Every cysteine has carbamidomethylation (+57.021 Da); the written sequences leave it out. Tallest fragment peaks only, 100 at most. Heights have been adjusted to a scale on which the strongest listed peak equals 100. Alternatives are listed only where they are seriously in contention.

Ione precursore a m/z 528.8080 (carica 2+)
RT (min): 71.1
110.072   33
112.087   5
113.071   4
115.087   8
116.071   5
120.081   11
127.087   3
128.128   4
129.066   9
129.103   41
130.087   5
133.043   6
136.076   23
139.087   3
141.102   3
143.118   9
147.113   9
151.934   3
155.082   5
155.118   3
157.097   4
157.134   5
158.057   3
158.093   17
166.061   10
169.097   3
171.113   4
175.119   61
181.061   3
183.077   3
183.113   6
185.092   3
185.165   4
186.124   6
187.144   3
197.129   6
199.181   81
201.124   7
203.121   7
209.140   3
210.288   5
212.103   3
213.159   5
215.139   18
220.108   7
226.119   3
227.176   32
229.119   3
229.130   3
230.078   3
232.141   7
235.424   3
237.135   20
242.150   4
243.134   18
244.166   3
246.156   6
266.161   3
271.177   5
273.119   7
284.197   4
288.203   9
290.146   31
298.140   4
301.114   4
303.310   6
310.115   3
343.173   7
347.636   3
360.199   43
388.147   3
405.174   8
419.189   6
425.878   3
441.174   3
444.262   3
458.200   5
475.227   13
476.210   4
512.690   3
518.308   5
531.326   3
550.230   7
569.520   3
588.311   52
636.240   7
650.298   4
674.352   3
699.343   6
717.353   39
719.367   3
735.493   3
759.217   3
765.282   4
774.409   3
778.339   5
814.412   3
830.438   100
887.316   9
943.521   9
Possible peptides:
#1 IILEIDNAR, 99%
Formula: C46H81N13O15
Matched intensity: 52%
Cleavages seen: 8 of 8
Organism: Mus musculus
Residues the ladder does not order: none
Matched peaks: 112.087 [immonium R-17] | 158.093 [y(1)-17] | 175.119 [y(1)] | 199.181 [a(2)] | 201.124 [int. ID-28] | 215.139 [int. LE-28] | 227.176 [b(2)] | 229.119 [int. ID] | 229.130 [y(2)-17] | 230.078 [int. DN] | 243.134 [int. LE] | 246.156 [y(2)] | 301.114 [int. DNA] | 343.173 [y(3)-17] | 360.199 [y(3)] | 458.200 [y(4)-17] | 475.227 [y(4)] | 588.311 [y(5)] | 699.343 [y(6)-18] | 717.353 [y(6)] | 830.438 [y(7)] | 943.521 [y(8)]

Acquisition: Sample origin: Mus musculus. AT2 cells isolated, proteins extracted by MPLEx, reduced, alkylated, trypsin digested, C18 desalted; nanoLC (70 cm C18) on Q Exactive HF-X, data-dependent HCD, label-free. Conditions of this sample: strain: C57BL/6J; material: isolated lung alveolar type 2 cells; genotype: wild type (WT/CreERT). Digestion of the proteins employed trypsin. The data were collected using HCD fragmentation.